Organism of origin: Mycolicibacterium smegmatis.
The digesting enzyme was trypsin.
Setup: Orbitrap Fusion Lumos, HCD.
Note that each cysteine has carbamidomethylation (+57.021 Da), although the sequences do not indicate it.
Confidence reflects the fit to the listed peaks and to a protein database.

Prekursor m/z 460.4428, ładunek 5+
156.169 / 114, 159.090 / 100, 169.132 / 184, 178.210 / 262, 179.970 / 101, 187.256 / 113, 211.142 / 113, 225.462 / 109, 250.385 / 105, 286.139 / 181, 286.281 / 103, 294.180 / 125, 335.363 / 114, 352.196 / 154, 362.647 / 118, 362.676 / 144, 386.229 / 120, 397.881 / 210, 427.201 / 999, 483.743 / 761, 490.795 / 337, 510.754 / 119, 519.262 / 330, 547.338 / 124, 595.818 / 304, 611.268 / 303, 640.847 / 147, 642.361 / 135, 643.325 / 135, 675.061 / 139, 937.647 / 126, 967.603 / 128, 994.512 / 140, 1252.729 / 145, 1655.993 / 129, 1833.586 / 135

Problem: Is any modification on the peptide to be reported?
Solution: Negative.

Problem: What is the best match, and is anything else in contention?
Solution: ERMGHIELAAPVTHIWYFK
Estimated probability: 99%

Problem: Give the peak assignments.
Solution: {"159.090": "immonium W", "294.180": "y2", "352.196": "internal THI", "362.676": "b6^2", "427.201": "b7^2", "483.743": "b8^2", "519.262": "b9^2", "595.818": "y9^2", "611.268": "b5", "643.325": "y4", "994.512": "y7"}

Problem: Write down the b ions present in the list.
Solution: b5, b6, b7, b8 and b9.